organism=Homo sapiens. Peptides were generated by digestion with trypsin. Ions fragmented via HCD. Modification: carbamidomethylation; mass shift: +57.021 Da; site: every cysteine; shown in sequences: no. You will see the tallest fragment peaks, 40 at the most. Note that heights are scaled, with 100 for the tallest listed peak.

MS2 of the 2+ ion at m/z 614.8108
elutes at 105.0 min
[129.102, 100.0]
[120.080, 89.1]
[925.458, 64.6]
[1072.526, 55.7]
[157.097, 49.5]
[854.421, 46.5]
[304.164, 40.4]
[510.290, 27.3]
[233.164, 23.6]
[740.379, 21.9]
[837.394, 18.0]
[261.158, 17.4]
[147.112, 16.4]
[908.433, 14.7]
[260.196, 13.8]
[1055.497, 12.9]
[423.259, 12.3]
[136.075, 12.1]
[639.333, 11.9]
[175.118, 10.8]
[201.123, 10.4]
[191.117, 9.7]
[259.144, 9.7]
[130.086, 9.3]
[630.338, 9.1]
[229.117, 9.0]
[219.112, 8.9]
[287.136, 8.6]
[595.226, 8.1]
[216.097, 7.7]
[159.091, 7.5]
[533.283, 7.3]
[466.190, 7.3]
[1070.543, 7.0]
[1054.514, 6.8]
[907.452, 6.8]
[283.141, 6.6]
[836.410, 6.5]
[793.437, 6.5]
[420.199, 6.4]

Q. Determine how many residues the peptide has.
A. The peptide has 10 residues.

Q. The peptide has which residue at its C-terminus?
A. K = lysine.

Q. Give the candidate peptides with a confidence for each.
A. {"[Carbamyl]-IFANTESYLK": "99%"}

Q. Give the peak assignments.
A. a1 129.102, imm. F 120.080, y8 925.458, y9 1072.526, b1 157.097, y7 854.421, b2 304.164, y4 510.290, y6 740.379, y7-NH3 837.394, y1 147.112, y8-NH3 908.433, y2 260.196, y9-NH3 1055.497, y3 423.259, imm. Y 136.075, y5 639.333, internal-FA-CO 191.117, y1-NH3 130.086, internal-FA 219.112, internal-ANT 287.136, internal-NT 216.097, y9-H2O 1054.514, y8-H2O 907.452, y7-H2O 836.410

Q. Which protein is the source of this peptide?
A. Nuclear cap-binding protein subunit 1 (NCBP1, Q09161), residues 195 to 204.

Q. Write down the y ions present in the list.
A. y1, y2, y3, y4, y5, y6, y7, y8 and y9.

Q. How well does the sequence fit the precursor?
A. Error -5.3 ppm vs. calculated m/z 614.8141.

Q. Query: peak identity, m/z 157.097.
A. m/z 157.097 is b1: the first residue (I), charge 1+.